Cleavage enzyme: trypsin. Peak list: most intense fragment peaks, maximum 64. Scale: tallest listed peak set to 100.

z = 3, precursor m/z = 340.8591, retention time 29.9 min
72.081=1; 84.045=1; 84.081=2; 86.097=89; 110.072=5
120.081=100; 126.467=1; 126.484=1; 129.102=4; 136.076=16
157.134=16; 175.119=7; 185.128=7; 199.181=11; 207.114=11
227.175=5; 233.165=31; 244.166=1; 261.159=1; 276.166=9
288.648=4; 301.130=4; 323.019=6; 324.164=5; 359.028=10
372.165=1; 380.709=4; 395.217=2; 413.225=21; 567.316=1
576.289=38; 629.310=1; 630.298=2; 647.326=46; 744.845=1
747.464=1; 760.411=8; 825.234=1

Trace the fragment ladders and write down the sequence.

The precursor at m/z 340.8591, charge 3+, has a neutral mass of 1019.555 Da.

y ions in order from the C-terminus, measured from water plus a proton (19.018):
y1 175.119: +156.101 = R
y2 276.166: +101.047 = T
y3 413.225: +137.059 = H
y4 576.289: +163.064 = Y
y5 647.326: +71.037 = A
y6 760.411: +113.085 = L/I
Last y ion to MH+: 260.15 = a gap, perhaps F + L/I

Sequence with mass gaps: [gap 260.15]LAYHTR. Mass does not tell L from I, so L stands for either.

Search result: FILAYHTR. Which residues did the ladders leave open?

FI accounts for the 260.15 gap (calc. 260.152).
Total: 1019.555 Da calculated, 1019.555 Da from the precursor.

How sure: almost certain
Labelled peaks:
86.097 → imm. L/I
110.072 → imm. H
120.081 → imm. F
136.076 → imm. Y
157.134 → internal LA-CO
175.119 → y1
185.128 → internal LA
199.181 → internal IL-CO
207.114 → y3²⁺
227.175 → internal IL
233.165 → a2
261.159 → b2
276.166 → y2
288.648 → y4²⁺
301.130 → internal YH
324.164 → y5²⁺
372.165 → internal AYH
380.709 → y6²⁺
395.217 → y3-H2O
413.225 → y3
576.289 → y4
629.310 → y5-H2O
630.298 → y5-NH3
647.326 → y5
760.411 → y6